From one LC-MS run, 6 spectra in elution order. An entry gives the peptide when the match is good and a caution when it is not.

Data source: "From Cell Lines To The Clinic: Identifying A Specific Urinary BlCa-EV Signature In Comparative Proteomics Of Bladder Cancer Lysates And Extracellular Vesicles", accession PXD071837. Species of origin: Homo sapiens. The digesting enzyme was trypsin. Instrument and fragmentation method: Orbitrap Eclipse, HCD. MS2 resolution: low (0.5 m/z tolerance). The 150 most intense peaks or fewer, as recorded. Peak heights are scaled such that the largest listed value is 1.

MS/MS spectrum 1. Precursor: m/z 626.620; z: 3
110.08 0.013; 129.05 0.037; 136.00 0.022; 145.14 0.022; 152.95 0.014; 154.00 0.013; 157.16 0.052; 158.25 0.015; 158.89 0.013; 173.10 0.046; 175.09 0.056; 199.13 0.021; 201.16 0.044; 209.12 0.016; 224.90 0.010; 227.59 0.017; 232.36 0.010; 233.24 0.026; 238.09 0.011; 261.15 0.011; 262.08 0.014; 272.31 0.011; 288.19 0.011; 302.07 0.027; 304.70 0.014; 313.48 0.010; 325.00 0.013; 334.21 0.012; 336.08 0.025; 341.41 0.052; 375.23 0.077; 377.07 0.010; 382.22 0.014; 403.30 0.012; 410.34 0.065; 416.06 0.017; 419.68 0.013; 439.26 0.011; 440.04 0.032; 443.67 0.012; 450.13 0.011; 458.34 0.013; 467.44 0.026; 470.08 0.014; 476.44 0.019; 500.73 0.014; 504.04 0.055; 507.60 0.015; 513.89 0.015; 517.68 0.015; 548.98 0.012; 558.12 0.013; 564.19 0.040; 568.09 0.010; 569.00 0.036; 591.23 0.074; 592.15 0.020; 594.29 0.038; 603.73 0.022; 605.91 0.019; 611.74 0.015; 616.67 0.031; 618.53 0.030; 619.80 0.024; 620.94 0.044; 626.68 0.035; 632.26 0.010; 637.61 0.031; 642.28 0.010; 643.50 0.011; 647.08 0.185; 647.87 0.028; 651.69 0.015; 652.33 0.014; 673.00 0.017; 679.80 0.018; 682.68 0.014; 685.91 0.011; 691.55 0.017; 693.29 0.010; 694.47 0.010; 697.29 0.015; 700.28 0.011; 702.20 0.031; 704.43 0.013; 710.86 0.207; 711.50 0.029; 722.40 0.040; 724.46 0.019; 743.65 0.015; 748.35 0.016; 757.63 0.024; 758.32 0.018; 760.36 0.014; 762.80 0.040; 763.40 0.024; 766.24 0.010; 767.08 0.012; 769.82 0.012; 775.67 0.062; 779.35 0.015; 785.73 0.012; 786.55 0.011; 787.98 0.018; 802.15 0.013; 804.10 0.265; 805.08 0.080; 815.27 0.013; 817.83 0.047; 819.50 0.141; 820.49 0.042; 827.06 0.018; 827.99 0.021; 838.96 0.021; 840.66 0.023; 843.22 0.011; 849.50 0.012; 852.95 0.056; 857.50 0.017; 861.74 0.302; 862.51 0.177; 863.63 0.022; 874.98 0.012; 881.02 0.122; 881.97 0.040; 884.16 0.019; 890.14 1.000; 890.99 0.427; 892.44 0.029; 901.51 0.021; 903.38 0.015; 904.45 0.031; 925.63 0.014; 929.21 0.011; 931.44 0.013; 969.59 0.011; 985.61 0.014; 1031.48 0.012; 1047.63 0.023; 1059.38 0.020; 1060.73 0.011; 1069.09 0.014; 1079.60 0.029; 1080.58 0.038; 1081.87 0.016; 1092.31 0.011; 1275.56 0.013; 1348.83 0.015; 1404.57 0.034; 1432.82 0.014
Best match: VGN[Deamidated]GEQGRPYPMTDAER (prob. 0.85); or something else (prob. 0.15)
Chemical formula: C77H120N24O29S; Neutral mass: 1876.838 Da
Interpreted peaks: a(2) at 129.05; immonium Y at 136.00; y(1) at 175.09; y(3) at 375.23; y(7)^2 at 410.34; y(5) at 591.23; y(5)+i at 592.15; y(10)^2 at 618.53; y(11)^2 at 647.08; y(12)^2 at 710.86; y(6) at 722.40; y(13)^2 at 775.67; y(14)^2 at 804.10; y(7) at 819.50; y(7)+i at 820.49; y(15)^2 at 861.74; y(16)-18^2 at 881.02; y(16)^2 at 890.14; b(10) at 1059.38; y(9) at 1079.60

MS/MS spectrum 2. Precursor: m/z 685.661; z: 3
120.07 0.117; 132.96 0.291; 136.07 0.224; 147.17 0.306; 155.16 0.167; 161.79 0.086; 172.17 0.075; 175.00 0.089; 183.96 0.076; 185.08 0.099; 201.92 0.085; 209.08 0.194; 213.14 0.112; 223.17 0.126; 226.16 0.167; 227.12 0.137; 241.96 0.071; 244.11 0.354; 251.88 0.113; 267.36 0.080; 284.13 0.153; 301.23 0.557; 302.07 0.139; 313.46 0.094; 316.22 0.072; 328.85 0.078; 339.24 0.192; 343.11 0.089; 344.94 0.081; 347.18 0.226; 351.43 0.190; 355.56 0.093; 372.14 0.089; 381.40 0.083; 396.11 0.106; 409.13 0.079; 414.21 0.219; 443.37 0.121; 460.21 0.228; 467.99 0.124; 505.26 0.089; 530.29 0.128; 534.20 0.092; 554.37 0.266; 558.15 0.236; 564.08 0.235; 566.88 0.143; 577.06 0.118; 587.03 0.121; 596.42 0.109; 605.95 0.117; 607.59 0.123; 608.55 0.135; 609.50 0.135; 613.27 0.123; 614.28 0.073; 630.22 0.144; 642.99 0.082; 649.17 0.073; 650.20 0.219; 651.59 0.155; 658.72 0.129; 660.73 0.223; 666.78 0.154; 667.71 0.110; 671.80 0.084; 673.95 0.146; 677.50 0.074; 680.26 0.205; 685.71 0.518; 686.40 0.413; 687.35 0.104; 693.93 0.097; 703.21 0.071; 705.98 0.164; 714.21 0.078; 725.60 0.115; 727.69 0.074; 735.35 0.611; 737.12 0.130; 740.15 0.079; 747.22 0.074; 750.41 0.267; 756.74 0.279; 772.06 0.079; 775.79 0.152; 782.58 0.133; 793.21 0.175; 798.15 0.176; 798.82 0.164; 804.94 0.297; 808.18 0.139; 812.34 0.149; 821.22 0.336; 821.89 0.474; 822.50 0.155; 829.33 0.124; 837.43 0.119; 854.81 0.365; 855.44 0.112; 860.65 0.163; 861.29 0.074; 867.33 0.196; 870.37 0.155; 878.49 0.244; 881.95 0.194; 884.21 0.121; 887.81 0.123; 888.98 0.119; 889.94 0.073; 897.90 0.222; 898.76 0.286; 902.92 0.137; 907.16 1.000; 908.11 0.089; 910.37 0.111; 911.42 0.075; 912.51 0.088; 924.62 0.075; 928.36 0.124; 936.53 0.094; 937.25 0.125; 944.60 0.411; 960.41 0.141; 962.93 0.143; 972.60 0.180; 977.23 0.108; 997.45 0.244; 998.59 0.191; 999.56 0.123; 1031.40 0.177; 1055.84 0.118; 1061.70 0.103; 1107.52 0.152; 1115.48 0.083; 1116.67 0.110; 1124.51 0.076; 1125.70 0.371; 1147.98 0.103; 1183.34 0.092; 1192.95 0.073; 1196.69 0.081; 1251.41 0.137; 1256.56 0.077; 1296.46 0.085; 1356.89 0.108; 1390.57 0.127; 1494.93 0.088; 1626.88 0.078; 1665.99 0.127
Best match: DQGLGDN[Deamidated]GATQHEAEALSLK (prob. 0.98)
Chemical formula: C84H135N25O35; Neutral mass: 2053.961 Da
Interpreted peaks: y(1) at 147.17; b(2)-18 at 226.16; b(2) at 244.11; b(3)-17 at 284.13; b(3) at 301.23; y(3) at 347.18; b(4) at 414.21; y(4) at 460.21; y(12)^2 at 649.17; y(14)^2 at 735.35; y(15)^2 at 793.21; b(9)-17 or y(16)-18^2 at 812.34; y(16)^2 at 821.22; b(9) at 829.33; b(17)^2 at 854.81; y(8) at 860.65; y(9) at 997.45; y(9)+i at 998.59; y(10) at 1125.70

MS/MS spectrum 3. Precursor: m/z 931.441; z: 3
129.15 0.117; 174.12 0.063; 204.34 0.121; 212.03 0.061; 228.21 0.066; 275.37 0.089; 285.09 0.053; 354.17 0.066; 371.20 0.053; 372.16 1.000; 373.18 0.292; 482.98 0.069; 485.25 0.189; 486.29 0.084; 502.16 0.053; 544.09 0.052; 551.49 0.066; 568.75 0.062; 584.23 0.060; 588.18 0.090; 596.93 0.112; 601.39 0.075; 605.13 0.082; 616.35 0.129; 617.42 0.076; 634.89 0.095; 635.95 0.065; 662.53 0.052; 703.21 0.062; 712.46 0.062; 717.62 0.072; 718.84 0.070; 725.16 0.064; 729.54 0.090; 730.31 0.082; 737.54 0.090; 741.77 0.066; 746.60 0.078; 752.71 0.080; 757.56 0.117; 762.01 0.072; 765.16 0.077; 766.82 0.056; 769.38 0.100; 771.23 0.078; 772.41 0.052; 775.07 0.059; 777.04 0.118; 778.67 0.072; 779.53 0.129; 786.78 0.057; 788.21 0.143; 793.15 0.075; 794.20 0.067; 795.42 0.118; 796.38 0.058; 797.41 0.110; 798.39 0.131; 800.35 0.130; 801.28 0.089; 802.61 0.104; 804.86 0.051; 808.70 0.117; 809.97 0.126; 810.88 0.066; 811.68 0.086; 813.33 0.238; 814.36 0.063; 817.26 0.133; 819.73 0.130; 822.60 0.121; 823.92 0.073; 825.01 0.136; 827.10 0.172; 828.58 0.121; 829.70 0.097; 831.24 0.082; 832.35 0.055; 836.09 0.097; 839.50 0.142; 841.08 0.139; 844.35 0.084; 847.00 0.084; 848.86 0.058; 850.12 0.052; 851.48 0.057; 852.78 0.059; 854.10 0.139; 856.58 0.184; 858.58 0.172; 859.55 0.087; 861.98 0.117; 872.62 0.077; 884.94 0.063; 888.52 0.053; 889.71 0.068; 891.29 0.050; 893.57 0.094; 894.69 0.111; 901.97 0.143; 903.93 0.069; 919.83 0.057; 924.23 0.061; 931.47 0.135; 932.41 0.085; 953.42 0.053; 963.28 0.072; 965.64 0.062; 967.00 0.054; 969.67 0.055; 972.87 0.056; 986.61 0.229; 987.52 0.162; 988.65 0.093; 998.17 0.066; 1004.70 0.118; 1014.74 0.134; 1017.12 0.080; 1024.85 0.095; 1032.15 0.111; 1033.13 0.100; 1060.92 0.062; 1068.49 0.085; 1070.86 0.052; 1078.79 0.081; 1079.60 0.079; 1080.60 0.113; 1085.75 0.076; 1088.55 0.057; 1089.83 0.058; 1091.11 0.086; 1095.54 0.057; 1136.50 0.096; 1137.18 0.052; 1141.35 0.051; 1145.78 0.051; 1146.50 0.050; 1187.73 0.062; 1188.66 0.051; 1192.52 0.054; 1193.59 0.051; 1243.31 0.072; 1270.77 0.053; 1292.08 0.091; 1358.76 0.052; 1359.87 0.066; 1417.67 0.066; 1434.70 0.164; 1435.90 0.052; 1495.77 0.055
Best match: GGPPGQFHDNANGGQN[Deamidated]GTVQEIMIPAGK (prob. 0.60); or GGPPGQFHDNAN[Deamidated]GGQNGTVQEIMIPAGK (prob. 0.25); or GGPPGQFHDN[Deamidated]ANGGQNGTVQEIMIPAGK (prob. 0.05)
The site of the modification is ambiguous.
Neutral mass: 2791.301 Da
Interpreted peaks, taking the likeliest candidate: y(1)-18 at 129.15; y(2) at 204.34; b(3) at 212.03; y(3) at 275.37; y(4) at 372.16; y(4)+i at 373.18; y(5) at 485.25; y(5)+i at 486.29; b(12)^2 at 596.93; y(6) at 616.35; y(7) at 729.54; y(23)^3 at 809.97; y(8) at 858.58; y(8)+i at 859.55; b(19)^2 at 903.93; y(9) at 986.61; y(9)+i at 987.52; y(10) at 1085.75; b(12) at 1192.52; b(12)+i at 1193.59; y(13) at 1358.76; b(15) at 1434.70; b(15)+i at 1435.90

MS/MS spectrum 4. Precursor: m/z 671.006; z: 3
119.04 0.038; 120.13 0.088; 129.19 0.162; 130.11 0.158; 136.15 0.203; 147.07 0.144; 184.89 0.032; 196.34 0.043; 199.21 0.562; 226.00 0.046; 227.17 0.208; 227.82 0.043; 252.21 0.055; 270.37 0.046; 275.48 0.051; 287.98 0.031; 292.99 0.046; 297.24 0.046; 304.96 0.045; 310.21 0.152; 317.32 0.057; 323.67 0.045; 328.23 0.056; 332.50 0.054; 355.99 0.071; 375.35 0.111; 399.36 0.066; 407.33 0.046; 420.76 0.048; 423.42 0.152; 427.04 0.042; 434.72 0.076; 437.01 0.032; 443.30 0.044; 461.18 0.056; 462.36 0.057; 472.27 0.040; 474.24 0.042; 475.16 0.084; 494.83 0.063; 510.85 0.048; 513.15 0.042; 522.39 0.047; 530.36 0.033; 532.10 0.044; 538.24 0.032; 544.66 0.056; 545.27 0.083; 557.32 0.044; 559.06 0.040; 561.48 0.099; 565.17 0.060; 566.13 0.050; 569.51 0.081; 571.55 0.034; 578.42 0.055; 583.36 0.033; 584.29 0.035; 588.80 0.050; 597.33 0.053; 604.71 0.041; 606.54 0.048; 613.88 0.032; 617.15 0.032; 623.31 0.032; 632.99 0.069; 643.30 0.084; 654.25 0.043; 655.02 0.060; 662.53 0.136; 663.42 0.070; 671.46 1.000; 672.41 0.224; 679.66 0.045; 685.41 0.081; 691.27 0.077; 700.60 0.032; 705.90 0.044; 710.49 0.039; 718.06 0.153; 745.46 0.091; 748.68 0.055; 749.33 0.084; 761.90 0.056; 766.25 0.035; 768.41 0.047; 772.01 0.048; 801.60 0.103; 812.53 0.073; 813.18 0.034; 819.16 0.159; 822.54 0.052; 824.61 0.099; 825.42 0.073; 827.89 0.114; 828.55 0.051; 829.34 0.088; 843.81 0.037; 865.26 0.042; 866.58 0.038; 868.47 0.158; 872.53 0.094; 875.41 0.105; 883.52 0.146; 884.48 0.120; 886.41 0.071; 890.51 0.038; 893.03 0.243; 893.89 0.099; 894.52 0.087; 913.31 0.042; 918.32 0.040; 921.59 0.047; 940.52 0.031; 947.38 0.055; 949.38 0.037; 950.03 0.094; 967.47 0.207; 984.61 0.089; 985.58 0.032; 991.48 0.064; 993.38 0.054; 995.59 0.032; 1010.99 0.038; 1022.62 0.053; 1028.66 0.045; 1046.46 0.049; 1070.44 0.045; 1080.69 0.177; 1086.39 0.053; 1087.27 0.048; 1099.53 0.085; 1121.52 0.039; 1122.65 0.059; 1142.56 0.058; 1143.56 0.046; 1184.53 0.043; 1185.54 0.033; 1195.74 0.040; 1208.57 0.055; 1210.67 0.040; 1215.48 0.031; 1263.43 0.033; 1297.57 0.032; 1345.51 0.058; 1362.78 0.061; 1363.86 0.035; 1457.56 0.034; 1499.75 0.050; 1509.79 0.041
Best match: ILESASSN[Deamidated]SHLADYVLYK (prob. 0.85); or something else (prob. 0.15)
Chemical formula: C90H139N21O31; Neutral mass: 2009.996 Da
Interpreted peaks: y(1)-18 at 129.19; immonium Y at 136.15; y(1) at 147.07; a(2) at 199.21; b(2) at 227.17; y(2) at 310.21; a(3) at 328.23; y(3) at 423.42; b(4) at 443.30; y(4) at 522.39; y(9)^2 at 561.48; b(6)-18 at 583.36; b(12)^2 at 606.54; y(11)^2 at 662.53; y(5) at 685.41; y(12)^2 at 705.90; b(14)^2 at 745.46; y(13)^2 at 749.33; y(15)^2 at 828.55; b(9) at 890.51; y(16)^2 at 893.03; y(17)^2 at 949.38; y(8)-17 at 967.47; y(8) at 984.61; y(8)+i at 985.58; y(9) at 1121.52; y(10) at 1208.57

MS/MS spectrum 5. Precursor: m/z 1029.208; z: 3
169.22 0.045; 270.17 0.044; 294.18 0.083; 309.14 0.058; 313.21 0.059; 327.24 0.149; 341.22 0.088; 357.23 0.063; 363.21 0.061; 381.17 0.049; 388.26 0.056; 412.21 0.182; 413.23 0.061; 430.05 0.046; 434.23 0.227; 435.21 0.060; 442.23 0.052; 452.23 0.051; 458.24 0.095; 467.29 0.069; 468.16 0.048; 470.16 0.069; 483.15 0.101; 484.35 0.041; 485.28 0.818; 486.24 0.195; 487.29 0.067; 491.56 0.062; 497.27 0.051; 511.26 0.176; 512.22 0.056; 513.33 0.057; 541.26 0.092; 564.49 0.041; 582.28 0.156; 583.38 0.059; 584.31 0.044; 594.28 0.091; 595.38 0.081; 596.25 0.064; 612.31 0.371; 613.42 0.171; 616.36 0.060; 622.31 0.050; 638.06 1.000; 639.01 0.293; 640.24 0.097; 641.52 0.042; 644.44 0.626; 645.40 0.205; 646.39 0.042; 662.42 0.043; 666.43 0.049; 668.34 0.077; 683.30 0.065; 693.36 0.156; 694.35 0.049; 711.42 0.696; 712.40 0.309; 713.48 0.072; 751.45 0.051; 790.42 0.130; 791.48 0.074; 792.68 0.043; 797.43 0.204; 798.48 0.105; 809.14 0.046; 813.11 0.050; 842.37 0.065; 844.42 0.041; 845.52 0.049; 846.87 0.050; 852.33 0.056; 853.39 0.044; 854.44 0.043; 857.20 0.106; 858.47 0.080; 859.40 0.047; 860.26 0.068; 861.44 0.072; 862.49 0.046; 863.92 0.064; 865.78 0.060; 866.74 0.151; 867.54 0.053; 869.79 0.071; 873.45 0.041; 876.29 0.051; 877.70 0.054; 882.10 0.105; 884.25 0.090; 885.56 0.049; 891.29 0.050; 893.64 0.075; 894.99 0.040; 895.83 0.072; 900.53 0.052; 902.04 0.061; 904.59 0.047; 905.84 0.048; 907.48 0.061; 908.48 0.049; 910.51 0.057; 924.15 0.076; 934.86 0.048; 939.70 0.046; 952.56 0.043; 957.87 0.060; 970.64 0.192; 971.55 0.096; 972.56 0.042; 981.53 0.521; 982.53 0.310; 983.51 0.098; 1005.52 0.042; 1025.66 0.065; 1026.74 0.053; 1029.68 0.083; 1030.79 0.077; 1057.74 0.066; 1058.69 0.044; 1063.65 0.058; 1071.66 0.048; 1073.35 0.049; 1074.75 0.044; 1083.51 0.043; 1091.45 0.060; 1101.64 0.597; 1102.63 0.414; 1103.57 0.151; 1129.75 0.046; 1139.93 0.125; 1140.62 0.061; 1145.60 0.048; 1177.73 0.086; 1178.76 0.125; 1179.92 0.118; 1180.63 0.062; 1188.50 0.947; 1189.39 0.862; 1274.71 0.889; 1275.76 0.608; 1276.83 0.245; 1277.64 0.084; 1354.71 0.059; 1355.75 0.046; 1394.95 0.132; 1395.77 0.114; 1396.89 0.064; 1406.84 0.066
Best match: unknown
Neutral mass: 3084.602 Da

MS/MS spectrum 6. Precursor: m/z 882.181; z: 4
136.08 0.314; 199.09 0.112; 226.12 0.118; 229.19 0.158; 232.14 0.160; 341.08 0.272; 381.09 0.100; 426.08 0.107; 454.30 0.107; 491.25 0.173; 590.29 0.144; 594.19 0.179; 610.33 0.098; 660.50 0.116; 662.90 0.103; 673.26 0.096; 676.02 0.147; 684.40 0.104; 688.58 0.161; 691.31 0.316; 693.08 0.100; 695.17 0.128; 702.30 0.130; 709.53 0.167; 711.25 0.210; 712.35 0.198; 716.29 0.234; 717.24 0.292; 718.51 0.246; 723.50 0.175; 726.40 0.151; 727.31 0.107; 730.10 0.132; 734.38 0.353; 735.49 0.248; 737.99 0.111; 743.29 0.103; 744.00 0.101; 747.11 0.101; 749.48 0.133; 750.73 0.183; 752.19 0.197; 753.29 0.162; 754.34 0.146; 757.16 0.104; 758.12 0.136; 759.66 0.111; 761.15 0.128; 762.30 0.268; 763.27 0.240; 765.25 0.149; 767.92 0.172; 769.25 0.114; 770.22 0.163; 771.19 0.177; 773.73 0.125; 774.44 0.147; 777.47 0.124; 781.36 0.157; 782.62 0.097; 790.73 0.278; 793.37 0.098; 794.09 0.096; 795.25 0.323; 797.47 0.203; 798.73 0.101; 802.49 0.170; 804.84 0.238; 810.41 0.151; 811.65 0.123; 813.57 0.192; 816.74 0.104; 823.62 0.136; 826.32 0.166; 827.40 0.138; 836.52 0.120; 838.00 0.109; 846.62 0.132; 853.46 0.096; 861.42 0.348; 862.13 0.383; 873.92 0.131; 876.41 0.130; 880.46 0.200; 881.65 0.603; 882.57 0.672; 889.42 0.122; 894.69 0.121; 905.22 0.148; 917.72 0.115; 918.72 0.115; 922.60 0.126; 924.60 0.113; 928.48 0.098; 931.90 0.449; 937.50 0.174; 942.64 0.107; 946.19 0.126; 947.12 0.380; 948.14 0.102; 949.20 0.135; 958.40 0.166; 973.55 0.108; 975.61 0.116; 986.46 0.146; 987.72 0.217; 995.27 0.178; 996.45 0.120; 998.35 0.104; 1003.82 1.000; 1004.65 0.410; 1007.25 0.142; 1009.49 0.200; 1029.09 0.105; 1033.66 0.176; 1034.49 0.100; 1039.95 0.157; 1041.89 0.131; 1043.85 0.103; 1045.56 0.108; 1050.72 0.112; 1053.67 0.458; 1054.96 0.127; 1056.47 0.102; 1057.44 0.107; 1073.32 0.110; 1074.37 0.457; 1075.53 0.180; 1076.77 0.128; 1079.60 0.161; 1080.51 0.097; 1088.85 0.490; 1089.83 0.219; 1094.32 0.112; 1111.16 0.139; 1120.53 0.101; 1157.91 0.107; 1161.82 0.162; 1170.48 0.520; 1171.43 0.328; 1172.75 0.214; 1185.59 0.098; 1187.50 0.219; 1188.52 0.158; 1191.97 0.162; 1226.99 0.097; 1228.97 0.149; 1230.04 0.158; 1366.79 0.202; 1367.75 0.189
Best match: SN[Deamidated]GTNTSAPQDIYAVNGIAFHPVHGTLATVGSDGR (prob. 0.90); or SNGTN[Deamidated]TSAPQDIYAVNGIAFHPVHGTLATVGSDGR (prob. 0.05)
The site of the modification is ambiguous.
Chemical formula: C151H233N45O53; Neutral mass: 3524.695 Da
Interpreted peaks, taking the likeliest candidate: immonium Y at 136.08; y(2) or a(3) at 232.14; y(5) at 491.25; y(6) at 590.29; y(7)-18 at 673.26; y(7) at 691.31; b(8)-17 at 717.24; b(8) at 734.38; y(8) at 762.30; y(17)^2 at 861.42; y(10)-18 at 958.40; y(20)^2 at 1003.82; b(11) at 1074.37; b(11)+i at 1075.53; y(22)^2 at 1088.85; y(12) at 1170.48; y(12)+i at 1171.43; b(12) at 1187.50; b(12)+i at 1188.52